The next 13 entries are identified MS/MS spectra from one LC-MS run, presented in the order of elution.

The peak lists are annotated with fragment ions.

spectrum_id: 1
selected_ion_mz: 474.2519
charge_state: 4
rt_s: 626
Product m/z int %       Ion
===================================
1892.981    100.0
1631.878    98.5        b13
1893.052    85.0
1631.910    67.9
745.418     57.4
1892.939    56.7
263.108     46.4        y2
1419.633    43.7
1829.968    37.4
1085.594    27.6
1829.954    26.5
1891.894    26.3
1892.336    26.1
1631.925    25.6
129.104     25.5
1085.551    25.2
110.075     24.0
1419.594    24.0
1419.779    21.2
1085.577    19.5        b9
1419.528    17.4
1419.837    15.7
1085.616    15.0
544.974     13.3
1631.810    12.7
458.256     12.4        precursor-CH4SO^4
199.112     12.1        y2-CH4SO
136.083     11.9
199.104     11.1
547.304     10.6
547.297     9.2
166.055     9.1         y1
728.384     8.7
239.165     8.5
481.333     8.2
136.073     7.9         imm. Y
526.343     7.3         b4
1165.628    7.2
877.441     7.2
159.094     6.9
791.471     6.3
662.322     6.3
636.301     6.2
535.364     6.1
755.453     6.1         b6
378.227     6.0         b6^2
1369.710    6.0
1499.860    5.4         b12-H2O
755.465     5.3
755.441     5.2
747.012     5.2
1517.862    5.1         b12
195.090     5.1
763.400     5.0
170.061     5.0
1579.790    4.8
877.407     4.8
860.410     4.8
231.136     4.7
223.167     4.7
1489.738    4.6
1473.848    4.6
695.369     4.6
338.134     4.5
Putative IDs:
#1 KRQITQNTDYRLNPM[Oxidation] | 90%
Modifications: oxidation on M15 | Molecular formula: C79H132N26O26S | Share of listed intensity explained: 20% | Bonds covered: 6 of 14

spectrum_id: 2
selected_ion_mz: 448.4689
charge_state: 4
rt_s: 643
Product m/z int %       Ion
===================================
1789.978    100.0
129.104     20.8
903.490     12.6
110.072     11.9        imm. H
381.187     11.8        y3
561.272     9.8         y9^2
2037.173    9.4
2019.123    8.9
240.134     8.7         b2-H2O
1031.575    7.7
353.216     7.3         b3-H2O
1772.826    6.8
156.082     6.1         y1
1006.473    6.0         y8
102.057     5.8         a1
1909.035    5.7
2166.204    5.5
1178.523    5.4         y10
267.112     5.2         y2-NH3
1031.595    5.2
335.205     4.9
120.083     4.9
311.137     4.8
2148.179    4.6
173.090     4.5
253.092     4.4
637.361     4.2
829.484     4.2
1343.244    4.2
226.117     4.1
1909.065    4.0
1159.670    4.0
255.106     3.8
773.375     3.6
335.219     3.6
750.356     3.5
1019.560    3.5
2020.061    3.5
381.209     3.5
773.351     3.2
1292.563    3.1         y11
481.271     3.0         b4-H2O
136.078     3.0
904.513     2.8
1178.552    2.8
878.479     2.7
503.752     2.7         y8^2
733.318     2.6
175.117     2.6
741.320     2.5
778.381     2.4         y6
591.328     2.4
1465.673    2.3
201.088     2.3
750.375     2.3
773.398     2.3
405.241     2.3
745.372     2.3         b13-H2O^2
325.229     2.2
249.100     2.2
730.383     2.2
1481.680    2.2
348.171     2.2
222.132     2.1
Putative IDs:
#1 EKLQNGDLDHM[Oxidation]IPQH | 99%
Modifications: oxidation on M11 | Molecular formula: C75H119N23O26S | Share of listed intensity explained: 23% | Bonds covered: 7 of 14

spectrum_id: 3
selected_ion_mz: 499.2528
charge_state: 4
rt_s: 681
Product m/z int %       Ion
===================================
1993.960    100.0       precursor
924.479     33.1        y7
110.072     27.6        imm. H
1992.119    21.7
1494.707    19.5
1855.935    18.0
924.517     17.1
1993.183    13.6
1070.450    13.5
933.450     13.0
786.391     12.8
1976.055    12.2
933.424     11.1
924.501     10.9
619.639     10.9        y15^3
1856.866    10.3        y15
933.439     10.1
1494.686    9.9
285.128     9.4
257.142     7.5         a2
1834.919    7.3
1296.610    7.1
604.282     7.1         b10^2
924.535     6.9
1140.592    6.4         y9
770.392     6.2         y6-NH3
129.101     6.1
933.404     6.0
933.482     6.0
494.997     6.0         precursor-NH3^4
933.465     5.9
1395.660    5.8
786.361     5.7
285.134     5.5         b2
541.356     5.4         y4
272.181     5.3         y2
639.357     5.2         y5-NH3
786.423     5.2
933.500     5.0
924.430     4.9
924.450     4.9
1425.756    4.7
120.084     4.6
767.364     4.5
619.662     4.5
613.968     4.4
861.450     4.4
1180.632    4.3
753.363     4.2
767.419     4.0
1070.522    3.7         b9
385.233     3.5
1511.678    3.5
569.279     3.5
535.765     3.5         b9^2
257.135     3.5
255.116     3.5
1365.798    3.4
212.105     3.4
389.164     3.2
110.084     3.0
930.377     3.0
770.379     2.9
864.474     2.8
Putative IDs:
#1 HFANRDITDHMDRLPR | 90%
Modifications: none | Molecular formula: C84H132N30O25S | Share of listed intensity explained: 41% | Bonds covered: 7 of 15

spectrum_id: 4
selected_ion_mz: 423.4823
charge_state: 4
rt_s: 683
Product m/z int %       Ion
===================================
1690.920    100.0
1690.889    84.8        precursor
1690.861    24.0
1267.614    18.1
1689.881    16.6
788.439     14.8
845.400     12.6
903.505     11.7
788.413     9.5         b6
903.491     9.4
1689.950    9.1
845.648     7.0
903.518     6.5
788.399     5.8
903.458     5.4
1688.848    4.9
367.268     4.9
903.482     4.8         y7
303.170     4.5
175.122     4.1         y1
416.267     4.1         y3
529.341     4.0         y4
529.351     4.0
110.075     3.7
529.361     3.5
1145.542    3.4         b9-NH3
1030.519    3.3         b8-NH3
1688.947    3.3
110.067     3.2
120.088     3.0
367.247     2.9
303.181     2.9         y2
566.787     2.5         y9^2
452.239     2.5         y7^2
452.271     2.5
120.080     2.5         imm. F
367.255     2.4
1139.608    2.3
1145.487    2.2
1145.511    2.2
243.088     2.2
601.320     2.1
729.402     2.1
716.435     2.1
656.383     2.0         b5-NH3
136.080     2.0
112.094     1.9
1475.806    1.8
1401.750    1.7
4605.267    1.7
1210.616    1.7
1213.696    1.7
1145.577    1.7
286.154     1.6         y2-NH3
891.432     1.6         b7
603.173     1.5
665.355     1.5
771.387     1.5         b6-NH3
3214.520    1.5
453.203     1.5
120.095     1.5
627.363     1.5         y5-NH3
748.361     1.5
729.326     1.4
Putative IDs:
#1 RRVFNDCRDIIQR | 90%
Modifications: none | Molecular formula: C70H119N27O20S | Share of listed intensity explained: 30% | Bonds covered: 7 of 12

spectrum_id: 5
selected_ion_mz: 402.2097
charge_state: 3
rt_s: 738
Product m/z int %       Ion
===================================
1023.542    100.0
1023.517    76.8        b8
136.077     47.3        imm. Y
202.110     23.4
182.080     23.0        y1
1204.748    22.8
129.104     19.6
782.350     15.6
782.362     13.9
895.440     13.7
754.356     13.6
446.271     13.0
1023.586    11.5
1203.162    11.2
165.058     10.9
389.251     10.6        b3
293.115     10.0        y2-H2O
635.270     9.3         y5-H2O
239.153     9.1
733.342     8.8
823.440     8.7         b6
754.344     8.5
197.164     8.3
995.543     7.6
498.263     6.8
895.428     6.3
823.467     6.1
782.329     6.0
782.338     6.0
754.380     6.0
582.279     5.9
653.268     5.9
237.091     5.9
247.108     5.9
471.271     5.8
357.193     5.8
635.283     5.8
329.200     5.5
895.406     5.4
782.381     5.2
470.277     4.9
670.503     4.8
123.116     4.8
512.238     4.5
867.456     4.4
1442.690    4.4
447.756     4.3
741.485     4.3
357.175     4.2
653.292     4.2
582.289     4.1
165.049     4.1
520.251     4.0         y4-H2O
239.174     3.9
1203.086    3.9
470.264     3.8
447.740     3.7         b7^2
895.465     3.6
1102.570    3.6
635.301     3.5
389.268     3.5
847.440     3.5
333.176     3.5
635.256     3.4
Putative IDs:
#1 KIFYDRAEY | 99%
Modifications: none | Molecular formula: C57H81N13O16 | Share of listed intensity explained: 28% | Bonds covered: 4 of 8

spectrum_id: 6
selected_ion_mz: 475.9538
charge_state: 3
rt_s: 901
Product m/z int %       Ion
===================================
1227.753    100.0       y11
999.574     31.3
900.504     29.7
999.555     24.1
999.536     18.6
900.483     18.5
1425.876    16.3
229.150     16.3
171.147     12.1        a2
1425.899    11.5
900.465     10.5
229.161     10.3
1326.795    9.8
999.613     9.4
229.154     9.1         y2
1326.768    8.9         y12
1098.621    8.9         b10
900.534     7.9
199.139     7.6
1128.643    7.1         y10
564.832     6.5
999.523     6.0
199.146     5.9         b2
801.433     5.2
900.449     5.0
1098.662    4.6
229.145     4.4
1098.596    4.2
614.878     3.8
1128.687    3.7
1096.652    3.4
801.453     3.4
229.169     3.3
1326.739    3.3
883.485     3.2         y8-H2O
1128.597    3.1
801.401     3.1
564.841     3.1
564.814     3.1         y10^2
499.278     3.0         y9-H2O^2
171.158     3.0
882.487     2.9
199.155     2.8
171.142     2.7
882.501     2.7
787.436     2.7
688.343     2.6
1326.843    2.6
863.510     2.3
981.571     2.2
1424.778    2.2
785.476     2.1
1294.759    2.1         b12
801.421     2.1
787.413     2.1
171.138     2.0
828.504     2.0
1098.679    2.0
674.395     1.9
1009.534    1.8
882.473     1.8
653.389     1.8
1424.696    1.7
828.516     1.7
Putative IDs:
#1 VVVLNRSSKDVPL | 98%
Modifications: none | Molecular formula: C63H112N18O19 | Share of listed intensity explained: 32% | Bonds covered: 6 of 12

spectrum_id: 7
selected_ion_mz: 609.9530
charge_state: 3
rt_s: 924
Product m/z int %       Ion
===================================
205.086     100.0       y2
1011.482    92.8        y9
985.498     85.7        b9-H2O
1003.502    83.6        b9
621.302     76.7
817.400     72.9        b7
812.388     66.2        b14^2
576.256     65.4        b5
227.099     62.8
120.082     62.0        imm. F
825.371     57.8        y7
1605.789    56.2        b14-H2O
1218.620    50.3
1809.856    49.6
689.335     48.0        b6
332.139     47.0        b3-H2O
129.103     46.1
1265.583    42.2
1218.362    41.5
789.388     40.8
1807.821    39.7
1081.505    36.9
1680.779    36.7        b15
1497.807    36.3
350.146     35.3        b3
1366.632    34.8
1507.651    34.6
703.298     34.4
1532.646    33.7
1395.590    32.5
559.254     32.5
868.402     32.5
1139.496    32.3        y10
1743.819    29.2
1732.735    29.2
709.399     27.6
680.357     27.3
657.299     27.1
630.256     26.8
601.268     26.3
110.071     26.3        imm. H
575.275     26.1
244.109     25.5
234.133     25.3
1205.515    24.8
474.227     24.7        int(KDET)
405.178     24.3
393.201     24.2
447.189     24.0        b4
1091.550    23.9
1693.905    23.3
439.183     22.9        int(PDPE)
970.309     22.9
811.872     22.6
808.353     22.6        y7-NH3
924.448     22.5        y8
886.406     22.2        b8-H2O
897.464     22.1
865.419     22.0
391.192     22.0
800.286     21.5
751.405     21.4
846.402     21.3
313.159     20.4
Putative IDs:
#1 HPDPEIQSVKDETFGE | 99%
Modifications: none | Molecular formula: C79H118N20O30 | Share of listed intensity explained: 45% | Bonds covered: 9 of 15

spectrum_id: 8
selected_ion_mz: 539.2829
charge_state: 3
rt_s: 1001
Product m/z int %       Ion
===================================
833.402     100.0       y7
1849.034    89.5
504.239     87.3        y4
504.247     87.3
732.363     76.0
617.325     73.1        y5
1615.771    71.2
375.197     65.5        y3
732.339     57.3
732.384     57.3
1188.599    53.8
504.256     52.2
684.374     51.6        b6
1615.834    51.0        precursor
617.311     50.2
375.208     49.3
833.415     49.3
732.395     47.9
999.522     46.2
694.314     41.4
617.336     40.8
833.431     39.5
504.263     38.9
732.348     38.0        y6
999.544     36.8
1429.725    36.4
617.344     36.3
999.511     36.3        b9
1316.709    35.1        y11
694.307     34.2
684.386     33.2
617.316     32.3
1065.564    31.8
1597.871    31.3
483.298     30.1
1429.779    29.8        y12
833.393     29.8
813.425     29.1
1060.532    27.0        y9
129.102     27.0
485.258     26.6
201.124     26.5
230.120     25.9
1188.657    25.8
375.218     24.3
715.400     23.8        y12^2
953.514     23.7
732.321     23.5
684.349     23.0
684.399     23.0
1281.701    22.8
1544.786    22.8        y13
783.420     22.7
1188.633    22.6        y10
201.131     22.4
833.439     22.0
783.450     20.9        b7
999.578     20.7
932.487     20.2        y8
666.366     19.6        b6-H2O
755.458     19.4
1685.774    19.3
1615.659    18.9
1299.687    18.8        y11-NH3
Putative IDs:
#1 ADLQKQVTDLEAER | 99%
Modifications: none | Molecular formula: C67H114N20O26 | Share of listed intensity explained: 30% | Bonds covered: 11 of 13

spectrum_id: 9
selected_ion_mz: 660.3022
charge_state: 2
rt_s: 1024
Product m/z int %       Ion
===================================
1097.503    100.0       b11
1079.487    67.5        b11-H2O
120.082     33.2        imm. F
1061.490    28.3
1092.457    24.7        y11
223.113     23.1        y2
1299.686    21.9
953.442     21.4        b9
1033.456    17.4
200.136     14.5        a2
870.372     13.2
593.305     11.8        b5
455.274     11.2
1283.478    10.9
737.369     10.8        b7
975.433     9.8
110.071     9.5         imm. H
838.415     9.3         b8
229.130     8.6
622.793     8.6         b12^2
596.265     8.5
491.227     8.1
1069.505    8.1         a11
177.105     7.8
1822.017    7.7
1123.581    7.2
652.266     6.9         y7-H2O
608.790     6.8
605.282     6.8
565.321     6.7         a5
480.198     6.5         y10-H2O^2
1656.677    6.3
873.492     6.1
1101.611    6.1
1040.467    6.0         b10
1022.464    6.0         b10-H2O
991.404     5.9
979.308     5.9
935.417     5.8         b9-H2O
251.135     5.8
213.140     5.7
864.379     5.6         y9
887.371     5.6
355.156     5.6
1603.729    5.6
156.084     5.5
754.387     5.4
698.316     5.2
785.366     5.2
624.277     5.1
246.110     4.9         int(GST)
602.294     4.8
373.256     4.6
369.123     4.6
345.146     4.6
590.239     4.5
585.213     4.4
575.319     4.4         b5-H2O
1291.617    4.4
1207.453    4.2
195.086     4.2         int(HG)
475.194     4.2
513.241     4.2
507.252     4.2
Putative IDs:
#1 NLDLHGSTDSGFG | 99%
Modifications: none | Molecular formula: C55H82N16O22 | Share of listed intensity explained: 56% | Bonds covered: 9 of 12

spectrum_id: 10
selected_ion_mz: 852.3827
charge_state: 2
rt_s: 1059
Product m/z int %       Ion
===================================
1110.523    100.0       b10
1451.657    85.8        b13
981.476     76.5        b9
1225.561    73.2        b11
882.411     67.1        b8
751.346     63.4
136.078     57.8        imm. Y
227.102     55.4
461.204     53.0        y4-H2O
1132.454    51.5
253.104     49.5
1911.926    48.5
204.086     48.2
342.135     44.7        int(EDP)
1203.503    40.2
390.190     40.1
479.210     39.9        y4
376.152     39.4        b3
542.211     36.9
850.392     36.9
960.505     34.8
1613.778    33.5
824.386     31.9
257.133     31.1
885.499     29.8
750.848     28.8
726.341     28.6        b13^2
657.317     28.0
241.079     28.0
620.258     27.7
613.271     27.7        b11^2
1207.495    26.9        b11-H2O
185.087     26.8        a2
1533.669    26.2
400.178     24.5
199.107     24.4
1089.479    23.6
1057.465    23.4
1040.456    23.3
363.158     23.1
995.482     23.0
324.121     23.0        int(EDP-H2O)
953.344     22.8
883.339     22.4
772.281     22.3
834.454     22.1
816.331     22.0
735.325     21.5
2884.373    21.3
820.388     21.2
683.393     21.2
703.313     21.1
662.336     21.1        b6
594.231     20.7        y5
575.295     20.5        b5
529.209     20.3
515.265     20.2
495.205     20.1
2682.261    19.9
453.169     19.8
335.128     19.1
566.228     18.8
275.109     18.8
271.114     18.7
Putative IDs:
#1 DPYKASYGVEDPEYA | 99%
Modifications: none | Molecular formula: C77H106N16O28 | Share of listed intensity explained: 39% | Bonds covered: 8 of 14

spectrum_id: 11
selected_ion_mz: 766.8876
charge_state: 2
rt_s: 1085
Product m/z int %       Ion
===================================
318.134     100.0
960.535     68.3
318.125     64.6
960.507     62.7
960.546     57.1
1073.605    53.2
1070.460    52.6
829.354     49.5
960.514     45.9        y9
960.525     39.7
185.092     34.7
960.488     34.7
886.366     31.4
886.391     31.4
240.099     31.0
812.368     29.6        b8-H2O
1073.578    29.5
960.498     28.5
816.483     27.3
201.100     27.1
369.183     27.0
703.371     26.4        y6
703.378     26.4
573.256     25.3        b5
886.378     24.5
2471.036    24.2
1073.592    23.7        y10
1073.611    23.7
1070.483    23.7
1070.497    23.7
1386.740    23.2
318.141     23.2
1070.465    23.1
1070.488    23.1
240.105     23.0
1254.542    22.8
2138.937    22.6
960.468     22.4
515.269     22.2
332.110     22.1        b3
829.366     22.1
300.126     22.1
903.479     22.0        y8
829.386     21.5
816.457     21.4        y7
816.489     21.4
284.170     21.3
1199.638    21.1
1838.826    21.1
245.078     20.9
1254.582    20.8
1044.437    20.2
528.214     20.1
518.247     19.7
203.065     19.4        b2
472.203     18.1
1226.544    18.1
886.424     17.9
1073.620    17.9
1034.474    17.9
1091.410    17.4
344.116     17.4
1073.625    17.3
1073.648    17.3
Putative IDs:
#1 SDEQLGSIADRTIQ | 90%
Modifications: none | Molecular formula: C62H105N19O26 | Share of listed intensity explained: 13% | Bonds covered: 7 of 13

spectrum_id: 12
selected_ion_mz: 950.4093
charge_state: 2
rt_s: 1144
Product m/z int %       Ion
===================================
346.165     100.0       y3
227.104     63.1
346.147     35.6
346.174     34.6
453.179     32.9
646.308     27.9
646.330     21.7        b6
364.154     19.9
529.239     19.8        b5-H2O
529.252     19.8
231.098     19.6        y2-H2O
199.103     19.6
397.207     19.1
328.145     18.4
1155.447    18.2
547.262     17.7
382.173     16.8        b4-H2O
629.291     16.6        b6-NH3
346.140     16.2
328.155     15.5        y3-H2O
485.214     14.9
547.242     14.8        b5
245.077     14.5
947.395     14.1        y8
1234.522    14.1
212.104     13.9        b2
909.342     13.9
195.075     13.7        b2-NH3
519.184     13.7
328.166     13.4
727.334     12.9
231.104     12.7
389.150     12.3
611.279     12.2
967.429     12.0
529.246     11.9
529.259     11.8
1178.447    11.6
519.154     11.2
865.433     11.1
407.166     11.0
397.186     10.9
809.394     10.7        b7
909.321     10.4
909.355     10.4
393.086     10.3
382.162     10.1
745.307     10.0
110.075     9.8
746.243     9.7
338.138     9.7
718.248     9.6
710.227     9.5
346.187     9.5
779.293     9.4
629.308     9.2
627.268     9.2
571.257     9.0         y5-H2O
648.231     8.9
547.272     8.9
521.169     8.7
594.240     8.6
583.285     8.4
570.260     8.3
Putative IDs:
#1 NPTSFVYGSNDENEPET | 90%
Modifications: none | Molecular formula: C80H114N20O34 | Share of listed intensity explained: 27% | Bonds covered: 6 of 16

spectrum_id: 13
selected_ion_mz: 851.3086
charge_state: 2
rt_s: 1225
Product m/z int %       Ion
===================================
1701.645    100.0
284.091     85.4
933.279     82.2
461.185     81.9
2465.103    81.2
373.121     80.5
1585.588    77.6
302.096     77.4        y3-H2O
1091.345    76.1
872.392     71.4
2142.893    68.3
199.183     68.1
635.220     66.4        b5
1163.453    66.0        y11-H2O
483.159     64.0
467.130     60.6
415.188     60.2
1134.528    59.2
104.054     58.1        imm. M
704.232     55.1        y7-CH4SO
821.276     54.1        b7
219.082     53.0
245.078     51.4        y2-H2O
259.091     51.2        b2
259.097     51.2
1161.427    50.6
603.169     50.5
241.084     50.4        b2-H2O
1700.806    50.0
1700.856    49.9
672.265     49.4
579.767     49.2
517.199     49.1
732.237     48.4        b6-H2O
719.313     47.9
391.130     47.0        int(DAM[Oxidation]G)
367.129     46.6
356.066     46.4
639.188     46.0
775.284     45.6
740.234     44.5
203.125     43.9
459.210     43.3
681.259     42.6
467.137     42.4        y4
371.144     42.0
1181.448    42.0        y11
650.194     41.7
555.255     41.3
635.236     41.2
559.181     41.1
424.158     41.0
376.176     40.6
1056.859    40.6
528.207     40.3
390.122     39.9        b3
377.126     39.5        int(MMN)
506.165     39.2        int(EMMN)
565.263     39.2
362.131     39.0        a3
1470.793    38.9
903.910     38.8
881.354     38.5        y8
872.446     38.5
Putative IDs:
#1 EEMMNDAIDDAM[Oxidation]GDE | 90%
Modifications: oxidation on M12 | Molecular formula: C64H100N16O32S3 | Share of listed intensity explained: 27% | Bonds covered: 6 of 14

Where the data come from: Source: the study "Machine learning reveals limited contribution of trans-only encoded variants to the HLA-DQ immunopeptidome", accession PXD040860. Sample species: Homo sapiens. The sample: run type: fraction series; strain: IHW09063; material: HLA-homozygous B lymphoblastoid cells; medium: RPMI with 15% fetal bovine serum and sodium pyruvate; extract: HLA-DQ-bound peptides (SPVL3 antibody affinity eluate); fraction: RP-HPLC fraction 19. Data were acquired on peptides that had not been treated with a protease. The mass spectrometer was TripleTOF 5600.